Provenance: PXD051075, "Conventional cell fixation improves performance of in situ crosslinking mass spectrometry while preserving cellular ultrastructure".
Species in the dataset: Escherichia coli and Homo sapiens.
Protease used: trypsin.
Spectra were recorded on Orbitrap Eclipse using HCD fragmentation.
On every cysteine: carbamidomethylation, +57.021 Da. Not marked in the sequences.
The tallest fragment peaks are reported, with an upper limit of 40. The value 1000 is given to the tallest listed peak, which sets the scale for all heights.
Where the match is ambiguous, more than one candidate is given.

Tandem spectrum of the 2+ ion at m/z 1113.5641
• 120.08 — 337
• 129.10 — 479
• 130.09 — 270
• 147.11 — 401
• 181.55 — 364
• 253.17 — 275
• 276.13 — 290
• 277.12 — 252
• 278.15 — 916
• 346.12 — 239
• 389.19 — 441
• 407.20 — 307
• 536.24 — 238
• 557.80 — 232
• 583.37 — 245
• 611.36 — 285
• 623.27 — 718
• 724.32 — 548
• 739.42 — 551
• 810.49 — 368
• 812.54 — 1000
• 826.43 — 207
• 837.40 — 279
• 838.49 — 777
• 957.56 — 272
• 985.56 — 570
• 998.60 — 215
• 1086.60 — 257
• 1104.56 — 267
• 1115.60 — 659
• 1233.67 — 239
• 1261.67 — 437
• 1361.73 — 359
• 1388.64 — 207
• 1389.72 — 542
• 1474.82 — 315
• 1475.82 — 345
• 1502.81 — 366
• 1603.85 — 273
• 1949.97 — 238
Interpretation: IRQNVQVFEFQLTSEEMK
How sure: confident, 99%
Runners-up: none in contention
Mods: none
Elemental formula: C98H156N26O31S
Precursor error: -0.6 ppm
Matched intensity: 81%
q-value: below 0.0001
Neutral mass: 2225.114 Da
Stretches of unproven order: I1-V5
Peaks accounted for:
mz,ion
147.11,y_1 +K
278.15,y_2 +M
407.20,y_3 +E
536.24,y_4 +E
623.27,y_5 +S
724.32,y_6 +T
837.40,y_7 +L
1388.64,y_11
611.36,b_5
739.42,b_6 +Q
838.49,b_7 +V
985.56,b_8 +F
557.80,b_9++ +E
1261.67,b_10 +F
1389.72,b_11 +Q
1502.81,b_12 +L
1603.85,b_13 +T
129.10,y_1-H2O
130.09,y_1-NH3
389.19,y_3-H2O
253.17,b_2-NH3
583.37,a_5
810.49,a_7
957.56,a_8
1233.67,a_10
1361.73,a_11
1474.82,a_12
1104.56,parent-H2O++
276.13,internal-FQ
277.12,internal-FE
346.12,internal-SEE
120.08,imm. F
1475.82,a_12 isotope